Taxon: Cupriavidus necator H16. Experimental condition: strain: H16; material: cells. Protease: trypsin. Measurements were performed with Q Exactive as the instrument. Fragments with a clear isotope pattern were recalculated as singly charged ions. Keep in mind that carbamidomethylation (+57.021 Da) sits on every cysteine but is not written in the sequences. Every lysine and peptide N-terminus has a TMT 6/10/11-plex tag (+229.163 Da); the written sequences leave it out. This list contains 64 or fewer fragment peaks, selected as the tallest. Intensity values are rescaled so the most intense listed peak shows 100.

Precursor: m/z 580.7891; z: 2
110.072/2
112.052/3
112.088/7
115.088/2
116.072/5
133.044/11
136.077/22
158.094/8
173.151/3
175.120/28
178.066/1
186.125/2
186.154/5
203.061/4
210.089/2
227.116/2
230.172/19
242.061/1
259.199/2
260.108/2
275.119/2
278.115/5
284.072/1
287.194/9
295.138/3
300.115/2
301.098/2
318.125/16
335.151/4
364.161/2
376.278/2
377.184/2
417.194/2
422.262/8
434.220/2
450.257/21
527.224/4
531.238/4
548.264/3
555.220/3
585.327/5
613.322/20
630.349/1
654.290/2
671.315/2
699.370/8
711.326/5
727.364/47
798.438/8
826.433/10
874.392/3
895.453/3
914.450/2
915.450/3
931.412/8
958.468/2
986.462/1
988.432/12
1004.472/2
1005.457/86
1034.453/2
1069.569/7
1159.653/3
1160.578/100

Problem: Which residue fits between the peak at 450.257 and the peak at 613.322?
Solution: For a gap of 163.065, the match is tyrosine (Y), with residue mass 163.063.

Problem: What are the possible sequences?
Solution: GYYNVCR, 99%

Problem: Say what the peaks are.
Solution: 175.120 (y1+), 335.151 (y2+), 434.220 (y3+), 548.264 (y4+), 711.326 (y5+), 874.392 (y6+), 287.194 (b1+), 450.257 (b2+), 613.322 (b3+), 727.364 (b4+), 826.433 (b5+), 986.462 (b6+), 158.094 (y1-NH3+), 318.125 (y2-NH3+), 417.194 (y3-NH3+), 531.238 (y4-NH3+), 259.199 (a1+), 422.262 (a2+), 585.327 (a3+), 699.370 (a4+), 798.438 (a5+), 958.468 (a6+), 1160.578 (p+), 377.184 (int(YNV)), 112.088 (immonium R-NH3), 133.044 (immonium C(cam)), 136.077 (immonium Y), 230.172 (whole tag)